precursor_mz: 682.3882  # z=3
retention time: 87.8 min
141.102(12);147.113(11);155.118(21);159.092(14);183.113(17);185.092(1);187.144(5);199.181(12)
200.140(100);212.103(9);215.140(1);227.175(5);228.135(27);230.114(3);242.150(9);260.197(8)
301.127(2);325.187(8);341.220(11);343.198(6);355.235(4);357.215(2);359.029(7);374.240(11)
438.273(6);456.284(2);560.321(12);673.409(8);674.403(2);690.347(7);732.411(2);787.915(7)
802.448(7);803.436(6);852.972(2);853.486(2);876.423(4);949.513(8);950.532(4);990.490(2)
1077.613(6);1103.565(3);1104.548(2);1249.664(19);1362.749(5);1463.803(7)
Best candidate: NILLQTIGDKFELWNLK - 0.99
PTMs: none | Chemical formula: C96H153N23O26 | Matched intensity: 77% | Bonds covered: 13 of 16 | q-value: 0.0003 | Stretches of unproven order: N1-I2, L4-Q5, G8-D9
Assigned peaks: 200.140: a2, 228.135: b2, 1249.664: y10, 159.092: imm W, 560.321: y4, 199.181: internal IL-CO, 341.220: b3, 374.240: y3, 147.113: y1, 242.150: internal LQ, 212.103: internal QT-H2O, 949.513: y7, 325.187: internal LQT-H2O, 673.409: y5, 260.197: y2, 787.915: y13-NH3^2, 802.448: y6, 1463.803: y12, 1077.613: y8, 343.198: internal LQT, 227.175: internal IL, 1362.749: y11, 187.144: internal TI-CO, 355.235: internal LLQ, 950.532: b9-H2O, 230.114: internal QT, 456.284: internal LLQT, 852.972: y14^2, 357.215: y3-NH3, 215.140: internal TI

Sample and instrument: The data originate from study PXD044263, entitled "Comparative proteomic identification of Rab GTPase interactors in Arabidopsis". Material from Arabidopsis thaliana was analysed. Recorded for this sample: strain: Col-0; material: roots; treatment: naphthyl acetic acid; dose: 5 µM; time: 3 days after treatment (17 days growth); medium: 0.3x Murashige and Skoog, 1% sucrose, liquid; extract: anti-GFP co-immunoprecipitation of crosslinked microsomes. The proteins had been digested by trypsin. Instrument | Q Exactive.